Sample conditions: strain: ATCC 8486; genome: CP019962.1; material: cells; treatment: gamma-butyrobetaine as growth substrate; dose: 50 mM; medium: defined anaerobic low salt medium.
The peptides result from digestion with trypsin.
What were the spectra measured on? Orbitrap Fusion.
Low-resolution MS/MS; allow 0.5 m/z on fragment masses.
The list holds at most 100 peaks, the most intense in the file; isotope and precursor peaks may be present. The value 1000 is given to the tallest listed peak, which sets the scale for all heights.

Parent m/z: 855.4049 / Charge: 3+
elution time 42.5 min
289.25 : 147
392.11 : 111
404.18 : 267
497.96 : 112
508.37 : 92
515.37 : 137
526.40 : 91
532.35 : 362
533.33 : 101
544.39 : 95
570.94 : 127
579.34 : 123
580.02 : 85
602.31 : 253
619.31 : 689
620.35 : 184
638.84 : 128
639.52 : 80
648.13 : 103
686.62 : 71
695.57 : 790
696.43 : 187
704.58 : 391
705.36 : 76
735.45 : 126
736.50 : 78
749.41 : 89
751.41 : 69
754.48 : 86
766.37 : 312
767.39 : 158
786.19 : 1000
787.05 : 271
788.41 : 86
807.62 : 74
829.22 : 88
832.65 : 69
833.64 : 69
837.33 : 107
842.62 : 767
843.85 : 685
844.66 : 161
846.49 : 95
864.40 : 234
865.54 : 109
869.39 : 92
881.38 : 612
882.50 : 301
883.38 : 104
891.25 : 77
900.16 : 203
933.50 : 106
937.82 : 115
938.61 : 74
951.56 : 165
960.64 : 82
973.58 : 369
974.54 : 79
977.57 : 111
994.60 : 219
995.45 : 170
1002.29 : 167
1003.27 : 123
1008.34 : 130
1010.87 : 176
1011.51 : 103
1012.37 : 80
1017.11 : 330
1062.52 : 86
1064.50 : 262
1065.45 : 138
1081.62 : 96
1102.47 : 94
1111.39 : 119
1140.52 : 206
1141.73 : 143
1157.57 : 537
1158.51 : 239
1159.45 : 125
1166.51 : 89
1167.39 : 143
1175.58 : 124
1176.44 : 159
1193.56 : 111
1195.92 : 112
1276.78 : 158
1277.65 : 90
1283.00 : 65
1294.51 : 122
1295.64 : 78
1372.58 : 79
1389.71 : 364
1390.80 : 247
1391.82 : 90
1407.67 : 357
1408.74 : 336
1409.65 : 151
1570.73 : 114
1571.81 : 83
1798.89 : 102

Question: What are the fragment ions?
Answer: 289.25 y2+ +NR; 404.18 y3+ +D; 532.35 y4+ +Q; 619.31 y5+ +S; 766.37 y6+ +F; 881.38 y7+ +D; 994.60 y8+ +L; 497.96 y8++; 1157.57 y9+ +Y; 579.34 y9++; 686.62 y11++ +TI; 807.62 y13++ +IE; 1010.87 y16++ +EDY; 544.39 b5+; 788.41 b7+ +ED; 951.56 b8+ +Y; 1064.50 b9+ +I; 1193.56 b10+ +E; 1294.51 b11+ +T; 648.13 b11++; 1407.67 b12+ +I; 704.58 b12++; 1570.73 b13+ +Y; 786.19 b13++; 842.62 b14++ +L; 1798.89 b15+ +D; 900.16 b15++; 973.58 b16++ +F; 1017.11 b17++ +S; 1195.92 b20++ +QDN; 602.31 y5-NH3+; 864.40 y7-NH3+; 1140.52 y9-NH3+; 526.40 b5-H2O+; 933.50 b8-H2O+; 638.84 b11-H2O++; 1389.71 b12-H2O+; 695.57 b12-H2O++; 1175.58 y19++ or b10-H2O+; 533.33 y4+ isotope; 620.35 y5+ isotope; 767.39 y6+ isotope; 865.54 y7-NH3+ isotope; 882.50 y7+ isotope; 995.45 y8+ isotope; 1065.45 b9+ isotope; 1158.51 y9+ isotope; 1295.64 b11+ isotope; 1390.80 b12-H2O+ isotope; 1408.74 b12+ isotope; 1571.81 b13+ isotope

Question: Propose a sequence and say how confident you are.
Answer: LTESIEDYIETIYLDFSQDNR - 0.99